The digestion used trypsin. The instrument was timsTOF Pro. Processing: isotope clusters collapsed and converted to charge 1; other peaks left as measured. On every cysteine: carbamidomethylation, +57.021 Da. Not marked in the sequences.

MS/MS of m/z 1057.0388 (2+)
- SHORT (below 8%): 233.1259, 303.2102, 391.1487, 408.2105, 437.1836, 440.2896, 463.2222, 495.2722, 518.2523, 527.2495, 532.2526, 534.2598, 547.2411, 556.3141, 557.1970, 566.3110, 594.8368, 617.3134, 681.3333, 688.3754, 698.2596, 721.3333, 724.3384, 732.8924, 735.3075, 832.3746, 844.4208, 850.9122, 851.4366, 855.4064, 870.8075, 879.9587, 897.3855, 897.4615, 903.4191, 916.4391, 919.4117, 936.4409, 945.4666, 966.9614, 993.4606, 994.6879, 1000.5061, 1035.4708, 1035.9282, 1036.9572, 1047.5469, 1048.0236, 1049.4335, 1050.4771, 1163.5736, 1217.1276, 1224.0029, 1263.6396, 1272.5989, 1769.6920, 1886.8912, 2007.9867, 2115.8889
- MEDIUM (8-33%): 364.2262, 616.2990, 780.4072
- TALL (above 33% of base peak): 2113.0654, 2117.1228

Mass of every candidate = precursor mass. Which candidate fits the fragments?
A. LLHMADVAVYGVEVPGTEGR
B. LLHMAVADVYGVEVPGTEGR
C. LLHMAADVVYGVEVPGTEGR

A, i.e. LLHMADVAVYGVEVPGTEGR.

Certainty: firm
Fragment annotation: 495.2722 [b(4)]; 566.3110 [b(5)]; 616.2990 [y(6)]; 681.3333 [b(6)]; 780.4072 [b(7)]; 844.4208 [y(8)]; 851.4366 [b(8)]; 1000.5061 [y(10)]; 1048.0236 [prec-H2O^2]; 1163.5736 [y(11)]; 1886.8912 [y(18)]; 2113.0654 [prec]